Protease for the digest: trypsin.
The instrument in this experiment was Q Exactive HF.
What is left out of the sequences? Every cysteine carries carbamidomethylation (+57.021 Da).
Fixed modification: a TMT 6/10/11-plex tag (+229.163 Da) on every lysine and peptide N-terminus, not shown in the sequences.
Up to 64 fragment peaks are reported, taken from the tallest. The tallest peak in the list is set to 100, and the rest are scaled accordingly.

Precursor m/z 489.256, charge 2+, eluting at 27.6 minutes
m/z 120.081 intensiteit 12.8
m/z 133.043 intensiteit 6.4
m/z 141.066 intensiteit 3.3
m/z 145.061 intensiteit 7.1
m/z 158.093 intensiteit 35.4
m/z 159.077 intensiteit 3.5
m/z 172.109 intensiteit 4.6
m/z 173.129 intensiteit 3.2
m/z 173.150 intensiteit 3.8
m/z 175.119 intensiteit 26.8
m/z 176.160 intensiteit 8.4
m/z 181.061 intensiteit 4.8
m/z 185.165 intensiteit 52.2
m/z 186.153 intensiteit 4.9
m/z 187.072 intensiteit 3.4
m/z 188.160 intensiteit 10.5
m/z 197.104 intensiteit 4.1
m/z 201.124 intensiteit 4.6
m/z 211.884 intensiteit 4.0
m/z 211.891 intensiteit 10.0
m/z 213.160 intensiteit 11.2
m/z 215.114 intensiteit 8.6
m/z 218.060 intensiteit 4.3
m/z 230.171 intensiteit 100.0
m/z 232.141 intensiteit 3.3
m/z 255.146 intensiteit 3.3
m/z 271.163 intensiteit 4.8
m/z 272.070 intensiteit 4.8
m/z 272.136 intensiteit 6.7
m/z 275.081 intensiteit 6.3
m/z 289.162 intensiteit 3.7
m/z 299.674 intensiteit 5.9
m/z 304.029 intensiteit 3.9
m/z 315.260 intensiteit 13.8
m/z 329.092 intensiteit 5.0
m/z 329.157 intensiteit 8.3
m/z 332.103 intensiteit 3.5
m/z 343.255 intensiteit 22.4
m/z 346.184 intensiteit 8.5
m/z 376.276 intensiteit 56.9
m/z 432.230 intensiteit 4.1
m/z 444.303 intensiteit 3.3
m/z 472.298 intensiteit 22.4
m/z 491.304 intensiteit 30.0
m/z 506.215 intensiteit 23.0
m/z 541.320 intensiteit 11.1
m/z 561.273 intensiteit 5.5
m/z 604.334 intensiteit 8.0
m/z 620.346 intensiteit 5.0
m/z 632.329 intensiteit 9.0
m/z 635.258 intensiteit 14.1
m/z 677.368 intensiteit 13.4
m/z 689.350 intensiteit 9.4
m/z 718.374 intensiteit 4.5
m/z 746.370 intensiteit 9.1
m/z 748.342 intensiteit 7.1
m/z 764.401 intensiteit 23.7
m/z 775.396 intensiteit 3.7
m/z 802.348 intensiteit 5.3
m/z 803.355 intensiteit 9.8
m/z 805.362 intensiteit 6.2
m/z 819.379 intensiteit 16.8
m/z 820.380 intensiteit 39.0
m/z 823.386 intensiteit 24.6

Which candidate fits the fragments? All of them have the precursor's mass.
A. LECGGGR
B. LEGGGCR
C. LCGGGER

A; LECGGGR. Looking at matched b and y ions, we get 11 for A, 5 for B and 3 for C.

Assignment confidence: 0.99
Peak annotations: 133.043 = imm(C(cam)), 158.093 = y1-NH3, 175.119 = y1, 215.114 = y2-NH3, 230.171 = whole tag, 232.141 = y2, 272.136 = y3-NH3, 275.081 = internal CGG, 289.162 = y3, 315.260 = a1, 329.157 = y4-NH3, 332.103 = internal CGGG, 343.255 = b1, 346.184 = y4, 444.303 = a2, 472.298 = b2, 506.215 = y5, 604.334 = a3, 632.329 = b3, 635.258 = y6, 689.350 = b4, 718.374 = a5, 746.370 = b5